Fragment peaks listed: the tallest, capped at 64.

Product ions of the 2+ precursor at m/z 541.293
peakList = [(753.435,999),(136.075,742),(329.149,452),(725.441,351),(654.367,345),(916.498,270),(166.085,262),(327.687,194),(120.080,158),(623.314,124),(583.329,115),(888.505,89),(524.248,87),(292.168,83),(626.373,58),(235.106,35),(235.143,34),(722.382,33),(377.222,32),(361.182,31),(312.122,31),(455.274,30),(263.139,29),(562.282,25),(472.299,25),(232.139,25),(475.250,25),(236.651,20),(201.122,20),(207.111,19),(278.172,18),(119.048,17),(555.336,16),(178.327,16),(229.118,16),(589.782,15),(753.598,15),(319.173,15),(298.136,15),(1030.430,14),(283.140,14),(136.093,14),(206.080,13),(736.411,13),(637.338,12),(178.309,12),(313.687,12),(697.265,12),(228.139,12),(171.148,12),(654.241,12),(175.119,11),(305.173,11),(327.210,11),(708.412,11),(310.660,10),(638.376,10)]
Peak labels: 120.080 is immonium F | 136.075 is immonium Y | 166.085 is y1 | 228.139 is b4^2+ | 235.143 is internal VY-CO | 263.139 is internal VY | 292.168 is b5^2+ | 319.173 is b6-NH3^2+ | 327.210 is b3 | 327.687 is b6^2+ | 329.149 is y2 | 377.222 is b7^2+ | 455.274 is b4 | 555.336 is a5 | 583.329 is b5 | 626.373 is a6 | 637.338 is b6-NH3 | 654.367 is b6 | 725.441 is a7 | 736.411 is b7-NH3 | 753.435 is b7 | 888.505 is a8 | 916.498 is b8
ID: RLGQQAVYF (prob. 50%); alternatively RIGQQAVYF (prob. 50%)
Mass alone cannot separate the I and L versions.
Neutral mass: 1080.571 Da

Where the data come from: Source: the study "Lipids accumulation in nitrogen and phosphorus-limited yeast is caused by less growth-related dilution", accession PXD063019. The study's record names Yarrowia lipolytica and Rhodotorula toruloides. Enzyme: trypsin. Precursors were fragmented using HCD.